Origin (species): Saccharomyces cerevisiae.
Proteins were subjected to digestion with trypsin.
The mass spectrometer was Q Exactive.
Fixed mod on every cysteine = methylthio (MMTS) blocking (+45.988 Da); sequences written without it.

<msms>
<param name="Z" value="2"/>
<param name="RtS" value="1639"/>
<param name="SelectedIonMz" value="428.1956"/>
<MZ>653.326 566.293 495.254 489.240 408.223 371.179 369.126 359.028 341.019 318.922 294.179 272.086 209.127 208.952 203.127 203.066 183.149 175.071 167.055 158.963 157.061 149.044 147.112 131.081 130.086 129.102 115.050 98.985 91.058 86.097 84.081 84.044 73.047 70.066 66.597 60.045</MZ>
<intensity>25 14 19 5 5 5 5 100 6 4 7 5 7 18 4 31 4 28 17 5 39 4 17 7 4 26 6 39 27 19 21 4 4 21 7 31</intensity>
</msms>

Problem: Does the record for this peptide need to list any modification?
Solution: None.

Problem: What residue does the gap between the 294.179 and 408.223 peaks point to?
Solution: That is a gap of 114.044, so it matches asparagine (N) (residue mass 114.043).

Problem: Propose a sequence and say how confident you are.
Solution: {"SDSASNFK": "99%"}

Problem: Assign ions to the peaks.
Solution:
b2 203.066
a1 60.045
a2 175.071
y1-H2O 129.102
y6 653.326
imm. K-NH3 84.081
y4 495.254
y1 147.112
y5 566.293
y2 294.179
b3-H2O 272.086
y3 408.223
y1-NH3 130.086